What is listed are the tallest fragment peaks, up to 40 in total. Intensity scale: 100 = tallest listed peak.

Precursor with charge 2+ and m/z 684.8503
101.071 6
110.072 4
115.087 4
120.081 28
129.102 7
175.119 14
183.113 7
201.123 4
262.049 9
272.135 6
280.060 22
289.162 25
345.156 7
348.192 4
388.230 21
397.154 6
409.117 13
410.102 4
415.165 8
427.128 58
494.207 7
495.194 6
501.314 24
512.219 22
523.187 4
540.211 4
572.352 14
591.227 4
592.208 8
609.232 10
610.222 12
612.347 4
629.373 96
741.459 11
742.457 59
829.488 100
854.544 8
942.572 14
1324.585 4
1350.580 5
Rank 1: QC(+47.98)FLSLGALVNR
Est. probability: 0.90
Modified residues: trioxidation on C2
Chemical formula: C58H97N17O19S
Matched intensity: 87%
Source protein: Vitellogenin (NEMVEDRAFT_v1g205229, A7S177)
Position in protein: 515-526
Organism: Nematostella vectensis
Measured neutral mass: 1367.686 Da
Order not fixed by the main ion series: Q1-C2
Matched peaks: 101.071: a1, 120.081: imm F, 175.119: y1, 183.113: int. LS-H2O, 201.123: int. LS, 262.049: b2-H2O, 272.135: y2-NH3, 280.060: b2, 289.162: y2, 348.192: int. FLS, 388.230: y3, 409.117: b3-H2O, 410.102: b3-NH3, 427.128: b3, 501.314: y4, 512.219: a4, 523.187: b4-NH3, 540.211: b4, 572.352: y5, 609.232: b5-H2O, 610.222: b5-NH3, 612.347: y6-NH3, 629.373: y6, 742.457: y7, 829.488: y8, 942.572: y9

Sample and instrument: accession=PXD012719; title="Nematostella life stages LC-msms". The sample is from Nematostella vectensis. The protein sample was treated with trypsin for digestion. The measurements were made on Q Exactive. Peaks come from MaxQuant's processed lists, in which most multiply charged fragments are given as 1+.